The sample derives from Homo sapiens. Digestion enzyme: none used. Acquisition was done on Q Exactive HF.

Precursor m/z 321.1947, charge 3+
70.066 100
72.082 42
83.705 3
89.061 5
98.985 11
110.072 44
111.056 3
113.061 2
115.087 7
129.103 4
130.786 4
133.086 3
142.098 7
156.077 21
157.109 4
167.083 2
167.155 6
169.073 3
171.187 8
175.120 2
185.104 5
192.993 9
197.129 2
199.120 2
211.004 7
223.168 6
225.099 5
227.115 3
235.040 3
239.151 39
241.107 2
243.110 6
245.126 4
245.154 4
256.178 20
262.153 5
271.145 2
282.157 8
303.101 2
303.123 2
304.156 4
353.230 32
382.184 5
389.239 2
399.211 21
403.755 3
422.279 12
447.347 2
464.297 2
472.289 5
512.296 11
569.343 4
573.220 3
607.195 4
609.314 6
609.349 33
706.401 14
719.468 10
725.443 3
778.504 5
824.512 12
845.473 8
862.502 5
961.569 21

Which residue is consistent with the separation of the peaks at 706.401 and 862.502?
The interval measures 156.101 and matches arginine (R), residue mass 156.101.

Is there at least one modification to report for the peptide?
No modification to report.

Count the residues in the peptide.
Residue count: 8.

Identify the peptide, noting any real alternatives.
- VRPPIRSH (high)

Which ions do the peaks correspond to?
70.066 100 imm P
72.082 42 imm V
83.705 3 unknown
89.061 5 unknown
98.985 11 unknown
110.072 44 imm H
111.056 3 unknown
113.061 2 unknown
115.087 7 unknown
129.103 4 unknown
130.786 4 unknown
133.086 3 unknown
142.098 7 unknown
156.077 21 y1
157.109 4 unknown
167.083 2 unknown
167.155 6 unknown
169.073 3 unknown
171.187 8 unknown
175.120 2 unknown
185.104 5 unknown
192.993 9 unknown
197.129 2 unknown
199.120 2 unknown
211.004 7 unknown
223.168 6 unknown
225.099 5 y2-H2O
227.115 3 unknown
235.040 3 unknown
239.151 39 b2-NH3
241.107 2 unknown
243.110 6 y2
245.126 4 unknown
245.154 4 unknown
256.178 20 b2
262.153 5 unknown
271.145 2 unknown
282.157 8 unknown
303.101 2 unknown
303.123 2 unknown
304.156 4 unknown
353.230 32 b3
382.184 5 y3-NH3
389.239 2 unknown
399.211 21 y3
403.755 3 b7^2
422.279 12 unknown
447.347 2 unknown
464.297 2 internal RPPI
472.289 5 unknown
512.296 11 y4
569.343 4 unknown
573.220 3 unknown
607.195 4 unknown
609.314 6 unknown
609.349 33 y5
706.401 14 y6
719.468 10 b6
725.443 3 unknown
778.504 5 unknown
824.512 12 unknown
845.473 8 y7-NH3
862.502 5 y7
961.569 21 precursor

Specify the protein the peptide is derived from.
Cytoskeleton-associated protein 2 (CKAP2, Q8WWK9), residues 253 to 260.

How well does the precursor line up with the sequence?
Calc. m/z 321.1945, error +0.6 ppm.